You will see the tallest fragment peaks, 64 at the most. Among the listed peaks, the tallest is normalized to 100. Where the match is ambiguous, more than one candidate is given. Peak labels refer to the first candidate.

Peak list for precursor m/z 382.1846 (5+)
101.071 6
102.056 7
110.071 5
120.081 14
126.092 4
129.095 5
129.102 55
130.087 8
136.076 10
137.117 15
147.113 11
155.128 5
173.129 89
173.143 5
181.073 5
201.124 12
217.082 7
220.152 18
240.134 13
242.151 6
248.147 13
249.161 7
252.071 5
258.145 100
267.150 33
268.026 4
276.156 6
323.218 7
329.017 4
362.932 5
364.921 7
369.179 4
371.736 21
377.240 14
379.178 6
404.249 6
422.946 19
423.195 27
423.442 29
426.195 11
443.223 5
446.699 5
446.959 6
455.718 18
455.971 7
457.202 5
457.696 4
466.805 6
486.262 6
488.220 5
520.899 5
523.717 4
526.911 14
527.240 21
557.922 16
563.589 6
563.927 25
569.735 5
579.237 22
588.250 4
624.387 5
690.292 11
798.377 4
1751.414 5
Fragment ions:
* 147.113 = y1
* 276.156 = y2
* 404.249 = y3
* 267.150 = y4^2
* 446.699 = y7^2
* 379.178 = y9^3
* 690.292 = y11^2
* 526.911 = y13^3
* 201.124 = b2
* 129.102 = y1-H2O
* 130.087 = y1-NH3
* 258.145 = y2-H2O
* 173.129 = a2
* 443.223 = int. QAKD
* 101.071 = immonium Q
* 102.056 = immonium E
Candidate: SLQAKDEDKDEDEKEK (prob. 0.99)
Modifications: none
Calculated mass: 1905.8803 Da
Share of listed intensity explained: 44%
Bond coverage: 9 of 15
From protein: Ubiquitin-protein ligase E3A (UBE3A, Q05086)
Protein positions: 180-195
Organism: Homo sapiens
Measured neutral mass: 1905.887 Da
Stretches of unproven order: S1-L2, A4-K5, D6-E7, D8-K9, D10-D12

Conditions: The biological material was derived from Homo sapiens. Sample conditions: material: FFPE prostate tissue; extract: whole cell protein extract; method: super-SILAC spike-in, SAX fractionation, Q Exactive. The proteins were cleaved with trypsin. These are HCD spectra.